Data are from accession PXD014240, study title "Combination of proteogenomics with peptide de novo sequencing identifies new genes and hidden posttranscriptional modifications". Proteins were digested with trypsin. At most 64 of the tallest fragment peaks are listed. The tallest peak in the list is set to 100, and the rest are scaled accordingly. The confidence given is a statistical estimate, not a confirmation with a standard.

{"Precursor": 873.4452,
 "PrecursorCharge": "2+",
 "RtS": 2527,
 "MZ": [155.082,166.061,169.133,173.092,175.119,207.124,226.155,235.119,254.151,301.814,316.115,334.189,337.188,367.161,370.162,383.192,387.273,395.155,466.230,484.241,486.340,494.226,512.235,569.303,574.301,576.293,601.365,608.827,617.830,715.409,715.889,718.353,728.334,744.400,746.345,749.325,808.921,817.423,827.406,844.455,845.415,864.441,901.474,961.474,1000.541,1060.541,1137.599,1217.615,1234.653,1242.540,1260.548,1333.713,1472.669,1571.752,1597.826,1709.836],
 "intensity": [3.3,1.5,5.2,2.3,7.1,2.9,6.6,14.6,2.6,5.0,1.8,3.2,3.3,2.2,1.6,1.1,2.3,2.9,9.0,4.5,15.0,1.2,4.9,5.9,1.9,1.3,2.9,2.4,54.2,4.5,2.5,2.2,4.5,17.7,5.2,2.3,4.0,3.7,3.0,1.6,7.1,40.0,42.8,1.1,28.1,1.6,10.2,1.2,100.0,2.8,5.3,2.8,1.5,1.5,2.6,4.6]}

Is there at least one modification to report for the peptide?
No, none to report.

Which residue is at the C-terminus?
Arginine [R].

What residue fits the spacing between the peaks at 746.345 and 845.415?
Measured gap 99.070 versus residue mass 99.068: a match to valine (V).

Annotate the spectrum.
175.119 [y1 +R], 387.273 [y3 +LV], 486.340 [y4 +V], 601.365 [y5 +D], 715.409 [y6 +N], 844.455 [y7 +E], 901.474 [y8 +G], 1000.541 [y9 +V], 1137.599 [y10 +H], 569.303 [y10(2+)], 1234.653 [y11 +P], 617.830 [y11(2+)], 1333.713 [y12 +V], 715.889 [y13(2+) +P], 744.400 [y14(2+) +G], 808.921 [y15(2+) +E], 316.115 [b3 +EEG], 512.235 [b5 +PV], 746.345 [b7 +PH], 845.415 [b8 +V], 1260.548 [b12], 608.827 [y11-H2O(2+)], 395.155 [b4-H2O], 494.226 [b5-H2O], 728.334 [b7-H2O], 827.406 [b8-H2O], 1242.540 [b12-H2O], 484.241 [a5], 718.353 [a7], 817.423 [a8], 864.441 [prec-H2O(2+)], 155.082 [internal GP], 207.124 [internal PH-CO], 235.119 [internal PH], 254.151 [internal GPV], 334.189 [internal VPH], 383.192 [internal EGPV]

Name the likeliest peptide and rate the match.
{"EEGPVPHVGENDVLVR": "99%"}